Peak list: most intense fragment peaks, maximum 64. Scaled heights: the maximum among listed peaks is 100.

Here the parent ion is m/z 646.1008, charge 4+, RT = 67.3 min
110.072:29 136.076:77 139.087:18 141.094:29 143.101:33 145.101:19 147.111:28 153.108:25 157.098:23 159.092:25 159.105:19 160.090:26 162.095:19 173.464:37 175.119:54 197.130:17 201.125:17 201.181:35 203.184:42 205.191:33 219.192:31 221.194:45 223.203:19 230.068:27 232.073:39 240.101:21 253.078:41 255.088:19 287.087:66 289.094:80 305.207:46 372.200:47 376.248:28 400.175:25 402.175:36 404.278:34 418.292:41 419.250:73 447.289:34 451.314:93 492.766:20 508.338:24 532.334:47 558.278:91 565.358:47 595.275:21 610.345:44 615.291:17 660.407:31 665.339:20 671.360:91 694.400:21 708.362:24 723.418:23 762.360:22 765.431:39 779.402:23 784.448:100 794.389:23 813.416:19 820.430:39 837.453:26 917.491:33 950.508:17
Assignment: [iTRAQ8plex]-NLQQEISDLTEQIAEGGK[iTRAQ8plex]
Confidence in the match: high, 99%
Modified residues: an iTRAQ 8-plex tag on the N-terminus and an iTRAQ 8-plex tag on K18 | Formula: C96[13C]14H185N29[15N]2O39 | Monoisotopic mass: 2580.3856 Da | Bond coverage: 9 of 17 | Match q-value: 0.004 | Residues the ladder does not order: Q4-E5, I6-I13
Fragment assignments: y1 (451.314); y2 (508.338); y3 (565.358); y4 (694.400); y5 (765.431); b1 (419.250); b2 (532.334); b3 (660.407); b5 (917.491); tag ion (305.207)

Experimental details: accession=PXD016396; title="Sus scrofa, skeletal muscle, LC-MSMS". The sample derives from Sus scrofa domesticus. Recorded for this sample: run type: fraction series; strain: Duroc x Landrace x Large White crossbred; material: longissimus dorsi skeletal muscle; multiplexed diets: control (1.31% lysine), lysine deficiency (0.83% lysine), lysine rescue, pooled reference; fraction: 14. The proteins underwent trypsin digestion. Data were collected with HCD fragmentation on Orbitrap Fusion.